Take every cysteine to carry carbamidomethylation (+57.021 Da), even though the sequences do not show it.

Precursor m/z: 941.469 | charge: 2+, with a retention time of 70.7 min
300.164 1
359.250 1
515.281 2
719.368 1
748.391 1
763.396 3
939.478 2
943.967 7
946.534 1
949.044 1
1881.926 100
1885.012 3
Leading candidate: KGESIFTGVDDAEWLSK [60%]; or something else [40%]
Fragment ions: b5 at 515.281 | b7 at 763.396 | p at 1881.926

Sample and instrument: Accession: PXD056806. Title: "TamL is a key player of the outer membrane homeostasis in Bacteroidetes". Sample from Flavobacterium johnsoniae. Experimental condition: medium: CYE medium. Proteolytic enzyme: trypsin. Instrument for these spectra: timsTOF Pro.